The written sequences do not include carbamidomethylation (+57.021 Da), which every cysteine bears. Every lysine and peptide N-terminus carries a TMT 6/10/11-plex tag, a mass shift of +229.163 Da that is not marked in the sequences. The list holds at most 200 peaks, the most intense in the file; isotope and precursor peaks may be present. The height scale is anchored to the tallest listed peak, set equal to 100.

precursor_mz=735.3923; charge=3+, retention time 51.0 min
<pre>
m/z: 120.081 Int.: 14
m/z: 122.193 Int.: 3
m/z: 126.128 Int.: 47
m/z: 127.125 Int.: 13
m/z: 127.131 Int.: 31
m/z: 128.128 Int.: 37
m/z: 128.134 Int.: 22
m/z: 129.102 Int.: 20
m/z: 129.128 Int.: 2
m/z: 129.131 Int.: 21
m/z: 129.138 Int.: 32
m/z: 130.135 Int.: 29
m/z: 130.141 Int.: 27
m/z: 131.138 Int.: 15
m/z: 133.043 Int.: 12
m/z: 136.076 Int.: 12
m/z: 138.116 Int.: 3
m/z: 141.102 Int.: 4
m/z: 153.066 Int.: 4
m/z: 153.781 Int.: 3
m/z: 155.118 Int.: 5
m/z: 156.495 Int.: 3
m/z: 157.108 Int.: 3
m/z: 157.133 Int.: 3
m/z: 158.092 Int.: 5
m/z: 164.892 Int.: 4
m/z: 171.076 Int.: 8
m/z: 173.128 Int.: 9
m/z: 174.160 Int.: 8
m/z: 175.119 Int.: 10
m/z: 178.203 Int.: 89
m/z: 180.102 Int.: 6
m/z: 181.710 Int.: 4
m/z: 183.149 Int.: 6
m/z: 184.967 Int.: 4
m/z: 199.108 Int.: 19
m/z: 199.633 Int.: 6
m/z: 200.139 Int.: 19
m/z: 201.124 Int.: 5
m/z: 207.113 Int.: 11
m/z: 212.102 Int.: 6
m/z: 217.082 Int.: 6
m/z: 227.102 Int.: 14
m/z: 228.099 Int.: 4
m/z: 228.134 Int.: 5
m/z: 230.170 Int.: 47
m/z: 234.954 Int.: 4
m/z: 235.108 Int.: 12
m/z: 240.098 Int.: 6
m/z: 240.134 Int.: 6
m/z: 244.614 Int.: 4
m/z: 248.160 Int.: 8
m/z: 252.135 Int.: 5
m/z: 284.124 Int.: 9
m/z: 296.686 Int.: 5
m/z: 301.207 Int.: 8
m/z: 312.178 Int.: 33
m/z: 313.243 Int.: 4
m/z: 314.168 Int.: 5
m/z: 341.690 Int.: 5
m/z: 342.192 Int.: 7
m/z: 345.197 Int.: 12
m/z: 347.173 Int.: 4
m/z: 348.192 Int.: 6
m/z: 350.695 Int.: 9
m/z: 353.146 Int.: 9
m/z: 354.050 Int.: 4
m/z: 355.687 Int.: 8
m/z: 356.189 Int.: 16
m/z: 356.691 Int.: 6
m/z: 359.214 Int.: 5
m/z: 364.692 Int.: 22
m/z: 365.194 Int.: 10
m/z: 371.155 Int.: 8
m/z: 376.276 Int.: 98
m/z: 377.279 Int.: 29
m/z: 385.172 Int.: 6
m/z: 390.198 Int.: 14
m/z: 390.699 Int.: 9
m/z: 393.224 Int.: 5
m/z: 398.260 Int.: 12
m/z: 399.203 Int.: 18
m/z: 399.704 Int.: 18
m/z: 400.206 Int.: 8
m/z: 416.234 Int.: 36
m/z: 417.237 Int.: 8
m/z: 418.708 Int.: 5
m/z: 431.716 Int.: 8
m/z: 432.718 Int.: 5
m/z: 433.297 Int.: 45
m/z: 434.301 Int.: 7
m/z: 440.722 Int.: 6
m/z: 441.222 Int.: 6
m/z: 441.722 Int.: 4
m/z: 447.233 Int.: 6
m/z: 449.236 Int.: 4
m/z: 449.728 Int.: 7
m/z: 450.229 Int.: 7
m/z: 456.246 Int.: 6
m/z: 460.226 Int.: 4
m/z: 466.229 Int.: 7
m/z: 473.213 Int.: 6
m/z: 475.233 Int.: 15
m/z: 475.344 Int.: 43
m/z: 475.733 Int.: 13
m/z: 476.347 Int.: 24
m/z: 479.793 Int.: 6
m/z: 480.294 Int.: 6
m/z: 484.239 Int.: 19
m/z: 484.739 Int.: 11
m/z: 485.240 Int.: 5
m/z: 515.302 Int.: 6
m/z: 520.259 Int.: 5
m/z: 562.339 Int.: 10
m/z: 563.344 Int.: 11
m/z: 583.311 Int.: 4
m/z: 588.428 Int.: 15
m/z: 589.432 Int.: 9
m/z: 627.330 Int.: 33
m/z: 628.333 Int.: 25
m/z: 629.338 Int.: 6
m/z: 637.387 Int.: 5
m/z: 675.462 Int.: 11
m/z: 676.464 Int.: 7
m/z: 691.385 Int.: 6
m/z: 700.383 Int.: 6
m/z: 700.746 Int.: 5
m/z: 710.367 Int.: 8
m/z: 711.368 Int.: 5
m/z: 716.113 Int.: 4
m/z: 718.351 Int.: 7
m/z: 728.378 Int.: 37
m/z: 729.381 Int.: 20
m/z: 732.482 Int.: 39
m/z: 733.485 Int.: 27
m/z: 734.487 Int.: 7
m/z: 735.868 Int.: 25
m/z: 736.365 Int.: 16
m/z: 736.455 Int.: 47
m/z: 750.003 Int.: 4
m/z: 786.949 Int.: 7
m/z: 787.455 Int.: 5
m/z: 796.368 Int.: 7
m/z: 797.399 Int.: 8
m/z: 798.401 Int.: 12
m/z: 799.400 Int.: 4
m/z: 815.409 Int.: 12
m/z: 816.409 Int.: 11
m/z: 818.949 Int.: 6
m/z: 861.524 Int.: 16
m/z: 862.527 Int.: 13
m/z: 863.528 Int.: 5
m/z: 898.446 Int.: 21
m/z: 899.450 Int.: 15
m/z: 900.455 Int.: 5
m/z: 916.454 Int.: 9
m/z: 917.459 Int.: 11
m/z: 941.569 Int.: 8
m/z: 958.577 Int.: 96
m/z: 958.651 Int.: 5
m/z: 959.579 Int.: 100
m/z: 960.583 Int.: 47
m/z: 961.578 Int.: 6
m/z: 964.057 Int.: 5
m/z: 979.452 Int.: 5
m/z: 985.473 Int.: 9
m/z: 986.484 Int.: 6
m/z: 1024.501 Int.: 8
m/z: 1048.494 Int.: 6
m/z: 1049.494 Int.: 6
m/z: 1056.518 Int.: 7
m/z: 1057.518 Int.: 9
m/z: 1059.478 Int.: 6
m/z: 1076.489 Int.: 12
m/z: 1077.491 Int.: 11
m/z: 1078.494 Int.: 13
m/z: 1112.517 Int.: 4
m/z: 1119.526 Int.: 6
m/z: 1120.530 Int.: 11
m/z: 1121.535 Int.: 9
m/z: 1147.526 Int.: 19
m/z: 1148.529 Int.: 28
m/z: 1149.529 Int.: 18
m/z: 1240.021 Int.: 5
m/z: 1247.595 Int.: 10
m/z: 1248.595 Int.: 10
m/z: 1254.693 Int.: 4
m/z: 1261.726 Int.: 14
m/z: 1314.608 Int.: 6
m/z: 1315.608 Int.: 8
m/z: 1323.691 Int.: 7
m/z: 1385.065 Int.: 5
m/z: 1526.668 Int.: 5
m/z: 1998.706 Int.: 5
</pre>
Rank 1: DAPNTSTCAVPEGSLVK
Assignment confidence: 99%
Modified residues: only the fixed ones; Calculated monoisotopic mass: 2203.1560 Da; Matched intensity: 52%; Bond coverage: 15 of 16; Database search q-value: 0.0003; Protein match: G protein-regulated inducer of neurite outgrowth 3 (Gprin3, Q8BWS5); Protein positions: 139-155; Organism: Mus musculus; Precursor neutral mass: 2203.155 Da; Residues the ladder does not order: P3-N4
Fragment matches: 126.13 -> tag reporter, 127.13 -> tag reporter, 127.13 -> tag reporter, 128.13 -> tag reporter, 128.13 -> tag reporter, 129.13 -> tag reporter, 129.13 -> tag reporter, 129.14 -> tag reporter, 130.14 -> tag reporter, 130.14 -> tag reporter, 131.14 -> tag reporter, 133.04 -> immonium C(cam), 230.17 -> whole tag, 284.12 -> internal PEG, 345.20 -> b1, 371.16 -> internal PEGS, 376.28 -> y1, 377.28 -> y1 M+1, 416.23 -> b2, 417.24 -> b2 M+1, 475.34 -> y2, 476.35 -> y2 M+1, 479.79 -> y7++, 480.29 -> y7++ M+1, 484.24 -> internal PEGSL, 485.24 -> internal PEGSL M+1, 583.31 -> internal PEGSLV, 588.43 -> y3, 589.43 -> y3 M+1, 627.33 -> b4, 628.33 -> b4 M+1, 629.34 -> b4 M+2, 675.46 -> y4, 676.46 -> y4 M+1, 700.38 -> a5, 710.37 -> b5-H2O, 711.37 -> b5-H2O M+1, 728.38 -> b5, 729.38 -> b5 M+1, 732.48 -> y5, 733.49 -> y5 M+1, 734.49 -> y5 M+2, 797.40 -> b6-H2O, 815.41 -> b6, 816.41 -> b6 M+1, 861.52 -> y6, 862.53 -> y6 M+1, 863.53 -> y6 M+2, 898.45 -> b7-H2O, 899.45 -> b7-H2O M+1, 900.46 -> b7-H2O M+2, 916.45 -> b7, 958.58 -> y7, 959.58 -> y7 M+1, 960.58 -> y7 M+2, 961.58 -> y7 M+3, 1048.49 -> a8, 1049.49 -> a8 M+1, 1076.49 -> b8, 1077.49 -> b8 M+1, 1078.49 -> b8 M+2, 1119.53 -> a9, 1147.53 -> b9

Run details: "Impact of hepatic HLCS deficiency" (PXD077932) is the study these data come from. The sample was sourced from Mus musculus. Recorded for this sample: run type: fraction series; material: liver; genotype: Hlcs floxed; time: 24 h fasted; tmt mix: eGFP-injected control and iCre-injected Hlcs liver knockout; fraction: 16. Digestion of the proteins employed trypsin. Mass spectrometer Orbitrap Fusion Lumos, fragmentation HCD.